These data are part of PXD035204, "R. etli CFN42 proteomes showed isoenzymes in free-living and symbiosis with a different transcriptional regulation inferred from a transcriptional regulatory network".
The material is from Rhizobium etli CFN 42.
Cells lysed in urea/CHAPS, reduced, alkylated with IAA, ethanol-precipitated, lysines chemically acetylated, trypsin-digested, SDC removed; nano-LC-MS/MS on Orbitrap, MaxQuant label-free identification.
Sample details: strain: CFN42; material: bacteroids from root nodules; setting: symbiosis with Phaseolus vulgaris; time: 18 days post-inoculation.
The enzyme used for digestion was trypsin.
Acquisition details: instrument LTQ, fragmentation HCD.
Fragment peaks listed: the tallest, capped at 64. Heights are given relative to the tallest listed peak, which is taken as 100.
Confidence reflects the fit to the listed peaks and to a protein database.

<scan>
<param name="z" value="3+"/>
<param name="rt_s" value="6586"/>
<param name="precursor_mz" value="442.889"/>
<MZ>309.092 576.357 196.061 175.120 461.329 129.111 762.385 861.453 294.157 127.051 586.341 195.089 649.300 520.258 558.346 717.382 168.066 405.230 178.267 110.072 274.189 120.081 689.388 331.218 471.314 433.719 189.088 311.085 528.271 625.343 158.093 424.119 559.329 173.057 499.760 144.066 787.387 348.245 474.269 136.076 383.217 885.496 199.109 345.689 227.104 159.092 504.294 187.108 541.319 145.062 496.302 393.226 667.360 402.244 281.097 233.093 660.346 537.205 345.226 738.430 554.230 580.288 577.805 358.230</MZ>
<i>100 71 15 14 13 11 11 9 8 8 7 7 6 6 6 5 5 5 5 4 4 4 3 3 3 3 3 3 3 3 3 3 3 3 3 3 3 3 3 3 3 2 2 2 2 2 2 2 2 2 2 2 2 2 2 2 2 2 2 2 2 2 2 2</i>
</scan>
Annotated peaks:
| m/z | ion |
|---|---|
| 175.120 | y1 +R |
| 274.189 | y2 +V |
| 405.230 | y3 +M |
| 520.258 | y4 +D |
| 649.300 | y5 +E |
| 762.385 | y6 +L |
| 861.453 | y7 +V |
| 499.760 | y8++ +H |
| 528.271 | y9++ +G |
| 577.805 | y10++ +V |
| 173.057 | b2 +GD |
| 158.093 | y1-NH3 |
| 660.346 | b7-H2O |
| 145.062 | a2 |
| 110.072 | imm. H |
Leading candidate: GDVGHVLEDMVR
Conf.: 0.99
Alternatives: none close
Modified residues: none; Formula: C55H91N17O19S; Share of listed intensity explained: 18%; Bond coverage: 10 of 11; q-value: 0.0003; Taxon: Rhizobium etli; Measured neutral mass: 1325.645 Da; Residues whose order the peaks leave open: G1-D2